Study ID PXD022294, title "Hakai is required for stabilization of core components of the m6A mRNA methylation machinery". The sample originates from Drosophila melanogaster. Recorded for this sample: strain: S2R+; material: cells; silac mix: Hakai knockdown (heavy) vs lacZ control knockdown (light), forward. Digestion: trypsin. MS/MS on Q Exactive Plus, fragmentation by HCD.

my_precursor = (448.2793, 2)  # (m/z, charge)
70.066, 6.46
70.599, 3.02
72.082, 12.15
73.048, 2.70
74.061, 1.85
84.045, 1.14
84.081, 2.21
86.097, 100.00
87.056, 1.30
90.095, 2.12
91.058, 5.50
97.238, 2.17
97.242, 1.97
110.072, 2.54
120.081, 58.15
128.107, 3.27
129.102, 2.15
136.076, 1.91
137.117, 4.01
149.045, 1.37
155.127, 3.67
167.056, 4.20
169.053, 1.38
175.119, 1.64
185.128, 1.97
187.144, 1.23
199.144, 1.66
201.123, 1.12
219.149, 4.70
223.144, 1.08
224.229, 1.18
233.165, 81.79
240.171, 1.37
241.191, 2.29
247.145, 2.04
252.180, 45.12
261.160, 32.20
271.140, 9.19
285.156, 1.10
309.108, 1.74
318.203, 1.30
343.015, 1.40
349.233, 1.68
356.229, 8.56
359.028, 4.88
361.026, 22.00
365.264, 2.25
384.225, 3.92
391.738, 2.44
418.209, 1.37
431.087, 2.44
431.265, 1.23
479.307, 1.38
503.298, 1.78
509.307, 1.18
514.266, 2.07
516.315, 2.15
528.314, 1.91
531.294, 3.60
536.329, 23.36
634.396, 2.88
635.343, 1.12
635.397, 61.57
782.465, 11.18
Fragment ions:
mz,ion
155.127,y1
252.180,y2
365.264,y3
479.307,y4
536.329,y5
635.397,y6
318.203,y6²⁺
782.465,y7
391.738,y7²⁺
261.160,b2
531.294,b5
137.117,y1-H2O
514.266,b5-NH3
233.165,a2
503.298,a5
219.149,FV-CO internal
247.145,FV internal
271.140,VGN internal
285.156,GNI internal
384.225,VGNI internal
418.209,FVGN internal
70.066,imm P
72.082,imm V
86.097,imm L/I
87.056,imm N
120.081,imm F
Proposed sequence: LFVGNIPK(+8)
Assignment confidence: confident
Could also be: n/a
Modifications: a heavy SILAC label on K8 | Calculated monoisotopic mass: 894.5418 Da | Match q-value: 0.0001 | Neutral mass: 894.544 Da | Order not fixed by the main ion series: none